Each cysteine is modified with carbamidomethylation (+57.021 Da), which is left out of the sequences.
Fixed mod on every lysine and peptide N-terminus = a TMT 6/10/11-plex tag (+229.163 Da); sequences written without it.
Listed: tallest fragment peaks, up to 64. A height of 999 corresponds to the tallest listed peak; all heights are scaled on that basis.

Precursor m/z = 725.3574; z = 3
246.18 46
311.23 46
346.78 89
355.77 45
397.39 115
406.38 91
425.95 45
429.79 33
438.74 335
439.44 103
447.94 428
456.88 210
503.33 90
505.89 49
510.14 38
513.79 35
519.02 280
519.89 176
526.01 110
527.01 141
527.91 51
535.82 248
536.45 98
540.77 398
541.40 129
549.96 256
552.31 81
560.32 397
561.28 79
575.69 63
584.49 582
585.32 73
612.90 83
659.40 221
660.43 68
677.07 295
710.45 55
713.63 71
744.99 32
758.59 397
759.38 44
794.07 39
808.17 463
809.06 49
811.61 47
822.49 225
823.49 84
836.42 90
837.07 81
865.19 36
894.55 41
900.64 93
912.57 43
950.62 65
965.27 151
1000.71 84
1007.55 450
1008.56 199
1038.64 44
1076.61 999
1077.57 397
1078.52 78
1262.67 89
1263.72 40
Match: NAHSATTWS[Dehydrated]GQYVGGAEAR (confidence 85%)
Formula: C91[13C]4H141N28[15N]O30
Monoisotopic mass: 2173.0504 Da
Mass error: +0.0 ppm
Explained intensity: 66%
Organism: Streptomyces avidinii
Neutral mass: 2173.050 Da
Stretches of unproven order: N1-H3, S4-A5
Marked peaks:
246.18 46 y2
311.23 46 ?
346.78 89 ?
355.77 45 b5 2+
397.39 115 b6-H2O 2+ or b2-H2O
406.38 91 b6 2+
425.95 45 ?
429.79 33 ?
438.74 335 ?
439.44 103 ?
447.94 428 ?
456.88 210 b7 2+
503.33 90 y5
505.89 49 ?
510.14 38 ?
513.79 35 ?
519.02 280 ?
519.89 176 ?
526.01 110 ?
527.01 141 ?
527.91 51 ?
535.82 248 ?
536.45 98 ?
540.77 398 ?
541.40 129 ?
549.96 256 b8 2+
552.31 81 b3
560.32 397 y6
561.28 79 y6 iso1
575.69 63 ?
584.49 582 b9 2+
585.32 73 ?
612.90 83 b10 2+
659.40 221 y7
660.43 68 y7 iso1
677.07 295 b11 2+
710.45 55 b5
713.63 71 ?
744.99 32 ?
758.59 397 b12 2+
759.38 44 ?
794.07 39 ?
808.17 463 b13 2+
809.06 49 ?
811.61 47 b6
822.49 225 y8
823.49 84 y8 iso1
836.42 90 b14 2+
837.07 81 ?
865.19 36 b15 2+
894.55 41 b7-H2O
900.64 93 b16 2+
912.57 43 b7
950.62 65 y9
965.27 151 b17 2+
1000.71 84 b18 2+
1007.55 450 y10
1008.56 199 y10 iso1
1038.64 44 ?
1076.61 999 y11
1077.57 397 y11 iso1
1078.52 78 ?
1262.67 89 y12
1263.72 40 y12 iso1

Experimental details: The sample was taken from Mus musculus. Recorded for this sample: strain: RAW 264.7; material: macrophage cells; extract: streptavidin enrichment of probe-crosslinked proteins. Digestion: trypsin. Fragment ions were generated by CID. Fragments were measured at unit resolution, so match them within 0.5 m/z.